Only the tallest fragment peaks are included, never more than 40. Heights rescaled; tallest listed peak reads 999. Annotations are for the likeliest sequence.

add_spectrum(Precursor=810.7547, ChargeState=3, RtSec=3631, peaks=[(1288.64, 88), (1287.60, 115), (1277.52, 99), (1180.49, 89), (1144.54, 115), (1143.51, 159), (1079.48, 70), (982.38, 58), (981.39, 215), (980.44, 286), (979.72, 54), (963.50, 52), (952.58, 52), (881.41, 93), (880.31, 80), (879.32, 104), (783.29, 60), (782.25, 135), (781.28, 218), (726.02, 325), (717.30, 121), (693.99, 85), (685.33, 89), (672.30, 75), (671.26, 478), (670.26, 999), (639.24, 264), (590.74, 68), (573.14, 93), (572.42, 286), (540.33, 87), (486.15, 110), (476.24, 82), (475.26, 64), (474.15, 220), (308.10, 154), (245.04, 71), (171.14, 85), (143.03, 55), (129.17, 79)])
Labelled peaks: 476.24 [y4] | 573.14 [y5 +P] | 670.26 [y6 +P] | 1143.51 [y10] | 572.42 [y10^2] | 726.02 [y13^2 +PPI] | 1180.49 [y22^2] | 685.33 [b7] | 881.41 [b9 +PV] | 1287.60 [b13] | 963.50 [b10-NH3] | 952.58 [a10] | 717.30 [y13-NH3^2 or y13-H2O^2] | 980.44 [b10 or y18^2] | 671.26 [y6 M+1] | 1144.54 [y10 M+1] | 1288.64 [b13 M+1]
Putative peptide: AKPSSVDPVVPPIPM(ox)NDPPPGFR
Match confidence: high, 90%
Modified residues: oxidation on M15
Chemical formula: C110H172N28O32S
Calculated monoisotopic mass: 2429.2413 Da
Precursor error: +0.4 ppm
Intensity explained: 58%
Bonds covered: 8 of 22
Order not fixed by the main ion series: K2-D7, P8-V9, P11-I13, P14-D17, P20-R23

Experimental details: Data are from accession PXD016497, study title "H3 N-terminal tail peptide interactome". Sample from Xenopus laevis. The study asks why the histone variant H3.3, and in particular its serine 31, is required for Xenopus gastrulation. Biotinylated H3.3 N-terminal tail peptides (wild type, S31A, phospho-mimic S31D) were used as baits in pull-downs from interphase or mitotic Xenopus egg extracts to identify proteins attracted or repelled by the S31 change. Conditions of this sample: material: egg extract; extract: biotinylated H3.3 N-terminal tail peptide pull-down, streptavidin beads. Proteins were cut into peptides with trypsin. Fragmentation was carried out by HCD, with Orbitrap Fusion as the instrument. The fragment scans are low resolution (about ±0.5 m/z).